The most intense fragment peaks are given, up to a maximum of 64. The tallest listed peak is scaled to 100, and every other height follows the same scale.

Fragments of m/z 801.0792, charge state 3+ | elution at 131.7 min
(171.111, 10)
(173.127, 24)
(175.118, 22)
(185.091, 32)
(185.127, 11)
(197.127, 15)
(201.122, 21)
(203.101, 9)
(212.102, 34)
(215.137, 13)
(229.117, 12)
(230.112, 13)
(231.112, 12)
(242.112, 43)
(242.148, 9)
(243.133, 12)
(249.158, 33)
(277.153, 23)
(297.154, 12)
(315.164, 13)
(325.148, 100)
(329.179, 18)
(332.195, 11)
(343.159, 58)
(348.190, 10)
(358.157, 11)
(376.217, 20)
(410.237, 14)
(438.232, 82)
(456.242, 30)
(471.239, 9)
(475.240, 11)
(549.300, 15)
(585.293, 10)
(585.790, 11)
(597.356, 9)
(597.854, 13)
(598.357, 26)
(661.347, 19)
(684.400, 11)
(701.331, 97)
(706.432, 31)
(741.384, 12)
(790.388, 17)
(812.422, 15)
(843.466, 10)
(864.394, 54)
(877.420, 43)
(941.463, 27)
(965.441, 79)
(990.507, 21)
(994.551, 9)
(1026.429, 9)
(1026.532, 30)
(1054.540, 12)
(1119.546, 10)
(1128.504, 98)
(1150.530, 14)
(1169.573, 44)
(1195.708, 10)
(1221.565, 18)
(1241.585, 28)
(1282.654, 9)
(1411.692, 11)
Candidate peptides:
#1 EVRDQLAELDLELSEGDITQK (highly likely)
Modifications: none
Elemental formula: C101H169N27O40
Cleavages seen: 12 of 20
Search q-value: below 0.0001
Order taken from the database: E1-V2, R3-L6, G16-I18, T19-K21
Peak labels:
(171.111, 10) ?
(173.127, 24) ?
(175.118, 22) ?
(185.091, 32) ?
(185.127, 11) ?
(197.127, 15) ?
(201.122, 21) a2
(203.101, 9) ?
(212.102, 34) ?
(215.137, 13) ?
(229.117, 12) b2
(230.112, 13) ?
(231.112, 12) ?
(242.112, 43) b4-17^2
(242.148, 9) ?
(243.133, 12) ?
(249.158, 33) ?
(277.153, 23) ?
(297.154, 12) ?
(315.164, 13) ?
(325.148, 100) ?
(329.179, 18) ?
(332.195, 11) ?
(343.159, 58) ?
(348.190, 10) ?
(358.157, 11) internal ELD
(376.217, 20) y3
(410.237, 14) ?
(438.232, 82) ?
(456.242, 30) ?
(471.239, 9) b8^2
(475.240, 11) ?
(549.300, 15) ?
(585.293, 10) b10^2
(585.790, 11) b10^2 iso1
(597.356, 9) ?
(597.854, 13) ?
(598.357, 26) ?
(661.347, 19) y6
(684.400, 11) ?
(701.331, 97) ?
(706.432, 31) ?
(741.384, 12) b6
(790.388, 17) y7
(812.422, 15) b7
(843.466, 10) ?
(864.394, 54) ?
(877.420, 43) y8
(941.463, 27) b8
(965.441, 79) ?
(990.507, 21) y9
(994.551, 9) ?
(1026.429, 9) ?
(1026.532, 30) ?
(1054.540, 12) b9
(1119.546, 10) y10
(1128.504, 98) ?
(1150.530, 14) ?
(1169.573, 44) b10
(1195.708, 10) ?
(1221.565, 18) ?
(1241.585, 28) ?
(1282.654, 9) b11
(1411.692, 11) b12

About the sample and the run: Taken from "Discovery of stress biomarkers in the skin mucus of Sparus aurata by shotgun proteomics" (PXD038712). In terms of species, the sample is from Sparus aurata. Conditions of this sample: material: skin mucus; treatment: hypoxia. Peptides were generated by digestion with trypsin. The mass spectrometer used for acquisition was Q Exactive.